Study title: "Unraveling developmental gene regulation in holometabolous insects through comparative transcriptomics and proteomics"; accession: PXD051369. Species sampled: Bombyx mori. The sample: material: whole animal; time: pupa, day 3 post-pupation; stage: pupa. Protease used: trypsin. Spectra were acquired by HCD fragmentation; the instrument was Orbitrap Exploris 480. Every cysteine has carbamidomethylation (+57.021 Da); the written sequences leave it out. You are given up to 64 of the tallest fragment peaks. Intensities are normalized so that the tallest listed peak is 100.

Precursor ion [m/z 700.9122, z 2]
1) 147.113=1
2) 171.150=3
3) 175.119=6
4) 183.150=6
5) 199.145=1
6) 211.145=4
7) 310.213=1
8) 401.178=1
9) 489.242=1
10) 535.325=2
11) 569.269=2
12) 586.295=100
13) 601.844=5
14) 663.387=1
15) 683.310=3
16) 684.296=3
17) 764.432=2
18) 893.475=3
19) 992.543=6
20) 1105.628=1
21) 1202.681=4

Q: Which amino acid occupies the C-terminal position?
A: K, that is, lysine.

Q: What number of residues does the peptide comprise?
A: Number of residues: 13.

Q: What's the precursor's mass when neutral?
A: 1399.810 Da, calculated as (m/z − 1.00728) × 2.

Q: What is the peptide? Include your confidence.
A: VVPIVETGAPYKK
Posterior probability: 0.99

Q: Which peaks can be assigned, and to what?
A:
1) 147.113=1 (y1)
2) 171.150=3 (a2)
3) 175.119=6 (none)
4) 183.150=6 (none)
5) 199.145=1 (b2)
6) 211.145=4 (none)
7) 310.213=1 (none)
8) 401.178=1 (none)
9) 489.242=1 (none)
10) 535.325=2 (y4)
11) 569.269=2 (none)
12) 586.295=100 (none)
13) 601.844=5 (y11²⁺)
14) 663.387=1 (y6)
15) 683.310=3 (none)
16) 684.296=3 (none)
17) 764.432=2 (y7)
18) 893.475=3 (y8)
19) 992.543=6 (y9)
20) 1105.628=1 (y10)
21) 1202.681=4 (y11)

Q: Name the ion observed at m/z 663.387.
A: Ion: y6. m/z: 663.387. Corresponds to the last 6 residues (GAPYKK), charge 1+.

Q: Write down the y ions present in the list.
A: y1, y4, y6, y7, y8, y9, y10 and y11.